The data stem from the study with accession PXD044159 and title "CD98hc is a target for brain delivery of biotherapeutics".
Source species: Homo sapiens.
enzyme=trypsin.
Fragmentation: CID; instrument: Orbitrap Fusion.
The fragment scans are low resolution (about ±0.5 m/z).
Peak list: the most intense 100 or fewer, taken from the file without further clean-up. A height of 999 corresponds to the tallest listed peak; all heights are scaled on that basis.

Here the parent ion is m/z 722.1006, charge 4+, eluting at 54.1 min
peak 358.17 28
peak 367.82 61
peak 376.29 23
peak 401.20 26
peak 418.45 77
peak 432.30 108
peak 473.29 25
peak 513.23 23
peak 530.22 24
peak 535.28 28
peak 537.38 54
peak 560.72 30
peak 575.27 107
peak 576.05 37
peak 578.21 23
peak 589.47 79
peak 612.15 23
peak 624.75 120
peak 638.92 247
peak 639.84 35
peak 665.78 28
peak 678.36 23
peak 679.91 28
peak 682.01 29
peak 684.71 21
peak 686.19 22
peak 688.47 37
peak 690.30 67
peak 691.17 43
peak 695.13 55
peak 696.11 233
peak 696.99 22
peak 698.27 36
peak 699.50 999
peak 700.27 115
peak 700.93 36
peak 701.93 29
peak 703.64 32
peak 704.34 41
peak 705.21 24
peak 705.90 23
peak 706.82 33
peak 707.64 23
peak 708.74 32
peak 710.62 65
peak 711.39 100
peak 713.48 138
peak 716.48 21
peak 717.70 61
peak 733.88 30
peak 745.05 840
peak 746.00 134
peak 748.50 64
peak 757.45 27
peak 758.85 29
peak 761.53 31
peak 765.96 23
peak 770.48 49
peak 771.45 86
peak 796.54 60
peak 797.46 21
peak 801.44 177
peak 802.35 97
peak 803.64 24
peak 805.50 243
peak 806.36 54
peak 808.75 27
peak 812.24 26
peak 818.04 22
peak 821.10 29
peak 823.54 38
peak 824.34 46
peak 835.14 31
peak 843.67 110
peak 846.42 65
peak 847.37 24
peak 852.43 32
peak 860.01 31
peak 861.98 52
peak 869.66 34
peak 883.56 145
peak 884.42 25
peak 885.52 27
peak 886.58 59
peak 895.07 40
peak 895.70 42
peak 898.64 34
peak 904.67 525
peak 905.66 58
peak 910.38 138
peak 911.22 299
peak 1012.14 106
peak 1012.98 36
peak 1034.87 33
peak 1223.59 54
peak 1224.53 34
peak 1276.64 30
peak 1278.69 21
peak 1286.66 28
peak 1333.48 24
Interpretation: [TMT6plex]-QGYREPC[Carbamidomethyl]GVPN[Deamidated]GGYYRPEGTLER
Match probability: 98%
Modified residues: a TMT 6/10/11-plex tag on the N-terminus, carbamidomethylation on C7 and deamidation on N11
Chemical formula: C122[13C]4H190N35[15N]O40S
Precursor mass error: -1.1 ppm
Explained intensity: 52%
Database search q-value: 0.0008
Taxon: Homo sapiens
Observed mass: 2884.373 Da
Stretches of unproven order: G2-E5, P6-V9, P10-N11, G12-R16, G19-E22
Annotation: 358.17 -> b1 | 432.30 -> b5++ | 575.27 -> y5 | 638.92 -> b9++ | 696.11 -> b16+++ | 699.50 -> y12++ | 704.34 -> y6 | 705.21 -> y6 M+1 | 745.05 -> b11++ | 771.45 -> b18+++ | 801.44 -> y7 | 802.35 -> y7 M+1 | 805.50 -> y14++ | 843.67 -> y22+++ | 883.56 -> b14++ or y16++ | 904.67 -> b22+++ | 1012.14 -> y18++ | 1276.64 -> b9